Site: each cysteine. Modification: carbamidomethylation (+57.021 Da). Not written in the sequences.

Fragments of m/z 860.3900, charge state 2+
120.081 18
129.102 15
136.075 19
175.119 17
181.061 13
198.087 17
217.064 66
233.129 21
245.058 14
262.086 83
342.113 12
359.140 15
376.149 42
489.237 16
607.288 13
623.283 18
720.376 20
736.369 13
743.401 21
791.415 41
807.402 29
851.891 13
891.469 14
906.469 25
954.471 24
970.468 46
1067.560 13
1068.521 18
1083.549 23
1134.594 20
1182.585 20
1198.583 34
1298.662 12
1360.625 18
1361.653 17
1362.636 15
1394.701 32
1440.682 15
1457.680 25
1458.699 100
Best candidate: M[Oxidation]NPYDLYALETAM[Oxidation]R
Posterior probability: 99%
Calculated monoisotopic mass: 1718.7644 Da | Matched intensity: 62% | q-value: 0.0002 | Measured neutral mass: 1718.765 Da | Order not shown by the fragments: M1-N2, E10-M13
Explained peaks:
  175.119 y1
  623.283 y5
  736.369 y6
  807.402 y7
  970.468 y8
  1083.549 y9
  1198.583 y10
  1361.653 y11
  1458.699 y12
  262.086 b2
  359.140 b3
  743.401 y7-CH4SO
  906.469 y8-CH4SO
  1394.701 y12-CH4SO
  1440.682 y12-H2O
  198.087 b2-CH4SO
  245.058 b2-NH3
  342.113 b3-NH3
  851.891 precursor-NH3++
  376.149 PYD internal
  489.237 PYDL internal
  136.075 imm Y

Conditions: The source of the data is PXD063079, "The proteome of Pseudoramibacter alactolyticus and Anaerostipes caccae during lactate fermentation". Species in the dataset: Anaerostipes caccae and Pseudoramibacter alactolyticus. Conditions of this sample: material: cells; time: mid-exponential phase. The enzyme used for digestion was trypsin. Peptides were fragmented with HCD and the spectra were recorded on Q Exactive.